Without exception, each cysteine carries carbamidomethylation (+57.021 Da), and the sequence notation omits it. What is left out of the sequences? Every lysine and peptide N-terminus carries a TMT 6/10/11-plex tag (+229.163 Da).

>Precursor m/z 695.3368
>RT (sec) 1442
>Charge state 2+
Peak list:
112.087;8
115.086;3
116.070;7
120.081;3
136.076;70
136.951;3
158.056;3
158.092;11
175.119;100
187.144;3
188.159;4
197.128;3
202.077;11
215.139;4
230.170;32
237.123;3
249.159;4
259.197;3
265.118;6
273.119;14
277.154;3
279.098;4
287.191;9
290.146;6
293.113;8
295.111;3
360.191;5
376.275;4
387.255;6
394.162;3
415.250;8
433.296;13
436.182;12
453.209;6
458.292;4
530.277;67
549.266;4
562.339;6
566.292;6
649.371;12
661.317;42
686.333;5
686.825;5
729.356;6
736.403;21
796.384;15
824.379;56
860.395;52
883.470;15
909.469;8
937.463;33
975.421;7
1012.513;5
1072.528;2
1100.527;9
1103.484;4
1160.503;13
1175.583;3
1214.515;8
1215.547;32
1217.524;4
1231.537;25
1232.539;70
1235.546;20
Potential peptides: {"GQDMYLYDR": "99%"}
Mods: only the fixed ones; Monoisotopic mass: 1388.6597 Da; Matched intensity: 69%; Bond coverage: 8 of 8; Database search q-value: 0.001; Neutral mass: 1388.659 Da; Residues the ladder does not order: none
Peak annotations:
112.09 imm(R-NH3)
136.08 imm(Y)
158.09 y(1)-NH3
175.12 y(1)
230.17 intact tag
249.16 internal-YL-CO
259.20 a(1)
273.12 y(2)-NH3
277.15 internal-YL
279.10 internal-YD
287.19 b(1)
290.15 y(2)
295.11 internal-MY
387.26 a(2)
415.25 b(2)
436.18 y(3)-NH3
453.21 y(3)
530.28 b(3)
549.27 y(4)-NH3
566.29 y(4)
661.32 b(4)
686.33 p-H2O(2+)
686.83 p-NH3(2+)
729.36 y(5)
796.38 a(5)
824.38 b(5)
860.40 y(6)
909.47 a(6)
937.46 b(6)
975.42 y(7)
1072.53 a(7)
1100.53 b(7)
1103.48 y(8)
1215.55 b(8)

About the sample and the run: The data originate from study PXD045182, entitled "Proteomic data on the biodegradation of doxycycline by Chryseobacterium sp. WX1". Source species: Chryseobacterium sp. P567. Sample conditions: strain: WX1; material: cells; time: 24 h; medium: doxycycline degradation medium. enzyme=trypsin. The instrument was Orbitrap Exploris 480, and the fragmentation method was HCD.